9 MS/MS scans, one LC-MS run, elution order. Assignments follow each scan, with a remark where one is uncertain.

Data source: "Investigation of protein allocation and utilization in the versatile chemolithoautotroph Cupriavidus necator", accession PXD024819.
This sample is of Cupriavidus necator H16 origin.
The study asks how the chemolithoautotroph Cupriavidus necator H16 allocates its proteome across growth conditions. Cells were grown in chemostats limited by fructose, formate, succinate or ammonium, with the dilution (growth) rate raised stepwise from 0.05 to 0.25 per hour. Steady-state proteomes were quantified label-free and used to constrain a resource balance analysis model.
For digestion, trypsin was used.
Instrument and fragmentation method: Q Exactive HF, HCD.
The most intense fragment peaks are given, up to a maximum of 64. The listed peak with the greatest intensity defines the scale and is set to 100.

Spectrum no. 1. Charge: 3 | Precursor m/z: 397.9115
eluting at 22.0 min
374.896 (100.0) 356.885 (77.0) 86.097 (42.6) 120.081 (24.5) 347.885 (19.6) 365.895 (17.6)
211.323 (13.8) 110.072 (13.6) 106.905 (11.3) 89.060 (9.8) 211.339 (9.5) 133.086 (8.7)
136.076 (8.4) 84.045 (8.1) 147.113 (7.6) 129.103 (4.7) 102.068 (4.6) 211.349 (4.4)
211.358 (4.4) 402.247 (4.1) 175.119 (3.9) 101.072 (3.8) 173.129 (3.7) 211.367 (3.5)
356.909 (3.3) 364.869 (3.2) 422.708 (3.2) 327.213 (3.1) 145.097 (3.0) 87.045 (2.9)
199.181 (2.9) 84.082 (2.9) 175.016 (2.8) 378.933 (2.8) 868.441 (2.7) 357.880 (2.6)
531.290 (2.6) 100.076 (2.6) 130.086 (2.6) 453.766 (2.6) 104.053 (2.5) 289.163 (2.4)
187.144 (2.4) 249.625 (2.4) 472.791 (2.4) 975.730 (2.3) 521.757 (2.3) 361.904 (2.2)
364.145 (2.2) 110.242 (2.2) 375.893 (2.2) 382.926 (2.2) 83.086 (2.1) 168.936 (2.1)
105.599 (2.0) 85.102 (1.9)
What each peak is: no assignments
Putative peptide: none found

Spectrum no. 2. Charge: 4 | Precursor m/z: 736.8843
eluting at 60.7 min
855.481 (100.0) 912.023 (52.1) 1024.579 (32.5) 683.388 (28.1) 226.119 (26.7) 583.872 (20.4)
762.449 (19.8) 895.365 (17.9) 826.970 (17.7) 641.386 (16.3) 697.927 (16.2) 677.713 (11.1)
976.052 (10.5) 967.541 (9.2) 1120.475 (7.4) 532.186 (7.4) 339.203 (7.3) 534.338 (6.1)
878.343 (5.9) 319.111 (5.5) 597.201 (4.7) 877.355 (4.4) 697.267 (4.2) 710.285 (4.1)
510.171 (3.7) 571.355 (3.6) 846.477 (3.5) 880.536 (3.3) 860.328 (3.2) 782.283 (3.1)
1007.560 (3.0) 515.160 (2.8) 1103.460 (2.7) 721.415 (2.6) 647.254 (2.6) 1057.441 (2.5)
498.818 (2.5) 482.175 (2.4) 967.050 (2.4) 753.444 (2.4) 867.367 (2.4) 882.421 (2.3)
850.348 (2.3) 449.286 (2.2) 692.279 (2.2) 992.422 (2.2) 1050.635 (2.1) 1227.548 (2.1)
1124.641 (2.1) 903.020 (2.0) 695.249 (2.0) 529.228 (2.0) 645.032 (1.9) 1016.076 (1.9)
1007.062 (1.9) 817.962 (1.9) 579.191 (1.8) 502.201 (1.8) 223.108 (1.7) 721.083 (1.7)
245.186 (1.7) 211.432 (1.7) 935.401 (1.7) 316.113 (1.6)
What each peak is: no assignments
Putative peptide: no reliable match

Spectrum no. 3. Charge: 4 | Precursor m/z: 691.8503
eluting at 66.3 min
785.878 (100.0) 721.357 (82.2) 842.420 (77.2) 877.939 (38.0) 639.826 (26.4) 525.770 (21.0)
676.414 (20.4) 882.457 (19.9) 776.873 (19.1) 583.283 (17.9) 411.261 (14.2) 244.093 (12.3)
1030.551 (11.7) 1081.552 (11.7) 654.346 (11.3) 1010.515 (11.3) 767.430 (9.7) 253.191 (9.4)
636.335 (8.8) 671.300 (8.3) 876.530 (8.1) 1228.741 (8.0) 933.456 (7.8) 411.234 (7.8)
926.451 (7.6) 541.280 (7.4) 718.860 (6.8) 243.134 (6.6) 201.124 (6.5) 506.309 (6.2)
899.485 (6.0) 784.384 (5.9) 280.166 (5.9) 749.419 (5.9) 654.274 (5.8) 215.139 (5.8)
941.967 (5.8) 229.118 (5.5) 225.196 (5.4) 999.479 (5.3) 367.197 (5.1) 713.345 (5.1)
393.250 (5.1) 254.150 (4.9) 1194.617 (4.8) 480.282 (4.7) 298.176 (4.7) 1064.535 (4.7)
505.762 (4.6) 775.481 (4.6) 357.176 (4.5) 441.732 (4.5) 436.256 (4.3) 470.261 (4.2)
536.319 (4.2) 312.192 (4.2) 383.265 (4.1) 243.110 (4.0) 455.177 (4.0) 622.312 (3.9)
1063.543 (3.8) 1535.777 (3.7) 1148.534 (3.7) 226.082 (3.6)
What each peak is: no assignments
Putative peptide: none found
Part of the spectrum fits: IDDPRGLEQAVNQVPGVVTVGLFALR (4+), giving b2 229.12, y4 506.31, y6 676.41, y7 775.48, y8 876.53, b11 1194.62, y12 1228.74, b14 1535.78

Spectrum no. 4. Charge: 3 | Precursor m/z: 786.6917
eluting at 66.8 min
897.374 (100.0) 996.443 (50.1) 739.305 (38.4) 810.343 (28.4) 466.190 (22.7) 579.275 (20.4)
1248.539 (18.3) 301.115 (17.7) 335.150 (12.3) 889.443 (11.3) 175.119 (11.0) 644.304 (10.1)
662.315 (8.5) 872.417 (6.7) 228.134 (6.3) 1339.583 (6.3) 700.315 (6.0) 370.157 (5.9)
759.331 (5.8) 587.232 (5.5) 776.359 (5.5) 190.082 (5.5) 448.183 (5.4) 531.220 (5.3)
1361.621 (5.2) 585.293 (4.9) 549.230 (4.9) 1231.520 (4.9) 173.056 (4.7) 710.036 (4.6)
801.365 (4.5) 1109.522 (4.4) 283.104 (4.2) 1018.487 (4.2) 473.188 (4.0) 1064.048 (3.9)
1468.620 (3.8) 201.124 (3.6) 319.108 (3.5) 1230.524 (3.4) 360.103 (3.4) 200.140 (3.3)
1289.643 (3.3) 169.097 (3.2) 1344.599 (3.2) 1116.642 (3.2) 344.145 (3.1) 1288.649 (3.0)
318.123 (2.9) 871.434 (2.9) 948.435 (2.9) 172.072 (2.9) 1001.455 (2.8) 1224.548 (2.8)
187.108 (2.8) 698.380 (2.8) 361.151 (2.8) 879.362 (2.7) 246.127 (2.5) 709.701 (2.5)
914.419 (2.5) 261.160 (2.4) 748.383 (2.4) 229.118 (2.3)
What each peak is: no assignments
Putative peptide: unknown

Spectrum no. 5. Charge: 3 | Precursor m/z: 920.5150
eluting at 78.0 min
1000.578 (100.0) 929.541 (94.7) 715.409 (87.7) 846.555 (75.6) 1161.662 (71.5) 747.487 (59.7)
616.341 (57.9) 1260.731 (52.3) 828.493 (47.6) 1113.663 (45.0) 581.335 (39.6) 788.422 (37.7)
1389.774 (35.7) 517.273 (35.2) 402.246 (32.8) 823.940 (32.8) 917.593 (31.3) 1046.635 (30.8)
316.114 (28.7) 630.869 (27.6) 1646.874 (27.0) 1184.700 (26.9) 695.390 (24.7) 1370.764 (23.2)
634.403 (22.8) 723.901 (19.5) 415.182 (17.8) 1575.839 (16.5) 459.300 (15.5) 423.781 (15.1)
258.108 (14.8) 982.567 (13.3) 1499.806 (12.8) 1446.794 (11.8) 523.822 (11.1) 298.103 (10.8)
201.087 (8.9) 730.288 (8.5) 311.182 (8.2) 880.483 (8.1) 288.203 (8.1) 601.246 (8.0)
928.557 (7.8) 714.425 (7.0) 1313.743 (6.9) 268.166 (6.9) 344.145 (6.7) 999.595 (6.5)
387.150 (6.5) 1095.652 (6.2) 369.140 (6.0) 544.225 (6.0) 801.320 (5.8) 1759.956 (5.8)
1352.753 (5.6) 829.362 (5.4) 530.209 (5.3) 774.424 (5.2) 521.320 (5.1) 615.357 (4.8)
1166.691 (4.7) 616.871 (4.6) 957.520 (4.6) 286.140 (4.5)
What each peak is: no assignments
Putative peptide: no peptide assigned

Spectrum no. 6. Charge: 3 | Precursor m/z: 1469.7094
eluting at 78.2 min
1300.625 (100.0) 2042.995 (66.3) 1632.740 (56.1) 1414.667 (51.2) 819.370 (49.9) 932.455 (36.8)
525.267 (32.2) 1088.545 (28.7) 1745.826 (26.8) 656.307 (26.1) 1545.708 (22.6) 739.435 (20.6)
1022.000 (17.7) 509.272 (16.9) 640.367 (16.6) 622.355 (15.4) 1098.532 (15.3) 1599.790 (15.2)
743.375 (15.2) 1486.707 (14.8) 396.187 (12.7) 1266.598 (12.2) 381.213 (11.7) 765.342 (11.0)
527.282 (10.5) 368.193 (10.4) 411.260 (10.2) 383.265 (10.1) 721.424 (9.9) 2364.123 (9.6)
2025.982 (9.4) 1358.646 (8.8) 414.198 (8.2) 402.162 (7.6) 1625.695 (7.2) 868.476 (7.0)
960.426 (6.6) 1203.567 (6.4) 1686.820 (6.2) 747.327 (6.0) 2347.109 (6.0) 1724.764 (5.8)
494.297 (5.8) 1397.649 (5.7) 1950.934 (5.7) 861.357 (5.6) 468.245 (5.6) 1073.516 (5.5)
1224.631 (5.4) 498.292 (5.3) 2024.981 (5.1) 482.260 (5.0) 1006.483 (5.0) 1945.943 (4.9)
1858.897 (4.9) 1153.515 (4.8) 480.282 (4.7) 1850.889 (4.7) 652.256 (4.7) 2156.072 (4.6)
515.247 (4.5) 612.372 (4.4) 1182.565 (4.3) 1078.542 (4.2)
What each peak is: no assignments
Putative peptide: unidentified

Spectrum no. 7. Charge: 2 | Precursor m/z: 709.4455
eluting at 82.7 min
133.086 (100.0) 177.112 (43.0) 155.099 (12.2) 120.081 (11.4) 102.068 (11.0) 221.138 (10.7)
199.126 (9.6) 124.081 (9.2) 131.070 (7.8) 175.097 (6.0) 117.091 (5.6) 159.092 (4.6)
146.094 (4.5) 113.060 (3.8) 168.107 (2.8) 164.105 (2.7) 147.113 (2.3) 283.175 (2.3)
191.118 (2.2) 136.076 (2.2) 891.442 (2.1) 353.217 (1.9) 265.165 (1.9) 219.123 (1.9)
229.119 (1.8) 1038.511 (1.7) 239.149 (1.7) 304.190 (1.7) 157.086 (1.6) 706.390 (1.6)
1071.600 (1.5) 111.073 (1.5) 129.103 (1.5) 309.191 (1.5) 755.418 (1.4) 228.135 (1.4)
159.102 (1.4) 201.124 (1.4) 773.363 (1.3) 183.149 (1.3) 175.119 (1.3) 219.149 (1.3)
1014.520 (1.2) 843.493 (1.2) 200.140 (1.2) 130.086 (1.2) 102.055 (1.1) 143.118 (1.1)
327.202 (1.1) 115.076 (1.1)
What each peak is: no assignments
Putative peptide: no reliable match

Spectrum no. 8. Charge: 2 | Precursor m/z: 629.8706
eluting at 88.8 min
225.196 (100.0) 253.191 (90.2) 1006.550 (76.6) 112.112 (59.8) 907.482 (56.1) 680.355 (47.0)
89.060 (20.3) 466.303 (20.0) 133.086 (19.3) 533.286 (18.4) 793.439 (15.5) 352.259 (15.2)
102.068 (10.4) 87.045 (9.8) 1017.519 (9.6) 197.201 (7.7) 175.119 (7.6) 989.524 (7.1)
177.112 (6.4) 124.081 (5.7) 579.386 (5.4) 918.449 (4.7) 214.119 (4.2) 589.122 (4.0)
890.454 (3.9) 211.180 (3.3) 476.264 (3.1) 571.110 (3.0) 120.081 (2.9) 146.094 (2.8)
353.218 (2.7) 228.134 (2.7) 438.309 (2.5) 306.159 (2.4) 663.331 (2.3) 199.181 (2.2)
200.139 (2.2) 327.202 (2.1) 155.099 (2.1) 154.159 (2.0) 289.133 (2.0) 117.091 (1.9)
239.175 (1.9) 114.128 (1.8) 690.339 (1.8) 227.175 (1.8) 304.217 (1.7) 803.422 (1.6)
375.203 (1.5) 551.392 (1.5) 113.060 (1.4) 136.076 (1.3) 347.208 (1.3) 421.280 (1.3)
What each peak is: no assignments
Putative peptide: none found

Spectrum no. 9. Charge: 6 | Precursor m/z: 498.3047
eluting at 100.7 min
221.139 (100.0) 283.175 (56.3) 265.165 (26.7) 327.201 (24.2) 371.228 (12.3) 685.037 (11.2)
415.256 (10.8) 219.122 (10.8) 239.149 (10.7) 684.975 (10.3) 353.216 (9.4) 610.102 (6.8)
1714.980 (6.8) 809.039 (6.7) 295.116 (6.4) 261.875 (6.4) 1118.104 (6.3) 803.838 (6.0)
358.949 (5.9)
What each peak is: no assignments
Putative peptide: none found